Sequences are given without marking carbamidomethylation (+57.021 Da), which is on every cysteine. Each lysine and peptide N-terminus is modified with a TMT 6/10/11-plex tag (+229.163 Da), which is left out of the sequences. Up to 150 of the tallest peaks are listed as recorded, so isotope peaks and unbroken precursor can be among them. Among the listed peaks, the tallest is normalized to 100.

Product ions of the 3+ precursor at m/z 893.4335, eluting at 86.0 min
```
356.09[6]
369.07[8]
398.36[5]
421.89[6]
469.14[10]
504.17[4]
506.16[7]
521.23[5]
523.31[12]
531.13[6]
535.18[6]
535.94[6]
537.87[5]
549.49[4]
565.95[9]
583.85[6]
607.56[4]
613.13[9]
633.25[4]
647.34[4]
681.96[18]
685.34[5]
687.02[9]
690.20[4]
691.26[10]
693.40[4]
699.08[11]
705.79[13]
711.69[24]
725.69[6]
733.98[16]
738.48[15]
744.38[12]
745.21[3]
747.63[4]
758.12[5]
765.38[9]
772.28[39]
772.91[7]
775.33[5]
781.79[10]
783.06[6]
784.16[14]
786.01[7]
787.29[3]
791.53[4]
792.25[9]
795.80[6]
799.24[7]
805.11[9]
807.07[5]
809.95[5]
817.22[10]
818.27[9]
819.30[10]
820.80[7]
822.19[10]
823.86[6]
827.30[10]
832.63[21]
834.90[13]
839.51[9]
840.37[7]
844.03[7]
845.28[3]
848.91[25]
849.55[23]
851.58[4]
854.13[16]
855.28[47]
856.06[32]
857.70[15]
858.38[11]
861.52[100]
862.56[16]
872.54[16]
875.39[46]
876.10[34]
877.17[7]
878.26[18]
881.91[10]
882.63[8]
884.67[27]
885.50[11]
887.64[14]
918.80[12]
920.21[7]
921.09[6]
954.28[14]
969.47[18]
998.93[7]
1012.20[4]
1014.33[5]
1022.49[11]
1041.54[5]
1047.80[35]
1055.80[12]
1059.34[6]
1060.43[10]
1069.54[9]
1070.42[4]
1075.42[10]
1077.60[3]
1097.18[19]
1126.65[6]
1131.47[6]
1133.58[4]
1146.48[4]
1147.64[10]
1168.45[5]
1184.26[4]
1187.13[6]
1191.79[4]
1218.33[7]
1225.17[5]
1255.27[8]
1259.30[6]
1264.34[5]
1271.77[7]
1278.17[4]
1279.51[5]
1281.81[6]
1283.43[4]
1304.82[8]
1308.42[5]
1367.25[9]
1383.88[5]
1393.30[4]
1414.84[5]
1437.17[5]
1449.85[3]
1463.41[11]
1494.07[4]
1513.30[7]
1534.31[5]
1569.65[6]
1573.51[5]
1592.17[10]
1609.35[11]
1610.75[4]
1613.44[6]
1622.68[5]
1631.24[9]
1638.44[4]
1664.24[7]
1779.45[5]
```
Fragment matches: y16++ at 861.52, b22+++ at 855.28, b14++ at 832.63, b11++ at 681.96, precursor-H2O+++ at 887.64, b18++ at 1055.80, y18++ at 918.80, b21+++ at 817.22, b8+ at 1069.54, y10++ at 565.95, b21++ at 1225.17, b8+ isotope at 1070.42, b17++ at 1012.20, b12+ at 1449.85
ID: RLNDNGGLPPVSVDTEESHDSNP (confidence 90%)
PTMs: only the fixed ones; Molecular formula: C108[13C]4H177N32[15N]O43; Calculated monoisotopic mass: 2677.2783 Da; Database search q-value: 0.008; Stretches of unproven order: R1-N5, P9-V11, T15-E17, H19-S21

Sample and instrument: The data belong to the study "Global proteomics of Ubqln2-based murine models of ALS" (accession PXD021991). Species in the dataset: Homo sapiens and Mus musculus. The proteins underwent trypsin digestion. The peptide ions were fragmented by CID. Fragments were measured at unit resolution, so match them within 0.5 m/z.